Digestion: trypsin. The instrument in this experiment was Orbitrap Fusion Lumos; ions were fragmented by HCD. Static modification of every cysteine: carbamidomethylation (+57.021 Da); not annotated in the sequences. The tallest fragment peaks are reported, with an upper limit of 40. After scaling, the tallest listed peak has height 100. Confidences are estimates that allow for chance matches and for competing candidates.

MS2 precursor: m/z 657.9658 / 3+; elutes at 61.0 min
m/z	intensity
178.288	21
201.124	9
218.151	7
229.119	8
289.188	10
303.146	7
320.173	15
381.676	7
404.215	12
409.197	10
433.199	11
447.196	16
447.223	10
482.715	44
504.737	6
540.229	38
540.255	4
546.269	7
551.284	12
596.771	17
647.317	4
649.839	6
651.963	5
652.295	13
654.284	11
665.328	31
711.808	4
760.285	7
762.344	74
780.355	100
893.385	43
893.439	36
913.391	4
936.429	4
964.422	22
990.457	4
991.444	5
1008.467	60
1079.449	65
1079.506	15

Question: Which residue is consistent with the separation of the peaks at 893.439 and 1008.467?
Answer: Between the peaks lies a gap of 115.028, matching aspartate (D), for which the residue mass is 115.027.

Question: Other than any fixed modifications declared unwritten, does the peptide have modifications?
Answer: Modifications to report: none.

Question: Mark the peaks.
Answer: y2 (218.151), y3 (289.188), y4 (404.215), y5 (551.284), y6 (665.328), y7 (780.355), y8 (893.439), y8²⁺ (447.223), y9 (1008.467), y9²⁺ (504.737), y10 (1079.506), y10²⁺ (540.255), b2 (320.173), b4 (546.269), b5 (647.317), b6 (762.344), b6²⁺ (381.676), b7 (893.385), b7²⁺ (447.196), b8 (964.422), b8²⁺ (482.715), b9 (1079.449), b9²⁺ (540.229), b10²⁺ (596.771), b11²⁺ (654.284), b16²⁺ (913.391), y2-NH3 (201.124), y9-H2O (990.457), y9-NH3 (991.444), b2-NH3 (303.146), a8 (936.429), precursor-H2O³⁺ (651.963), precursor-NH3³⁺ (652.295), int(DL) (229.119)

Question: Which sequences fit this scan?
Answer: YRPETDMADLDNFDAAK
How sure: 0.99

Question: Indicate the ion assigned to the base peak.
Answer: m/z 780.355, ion y7, the last 7 residues (DNFDAAK), charge 1+.

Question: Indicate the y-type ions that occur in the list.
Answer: y2, y3, y4, y5, y6, y7, y8, y9 and y10.

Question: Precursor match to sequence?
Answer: The error is +3.8 ppm relative to the theoretical m/z of 657.9633.

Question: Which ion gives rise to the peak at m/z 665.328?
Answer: That's y6 at m/z 665.328, in other words the last 6 residues (NFDAAK), charge 1+.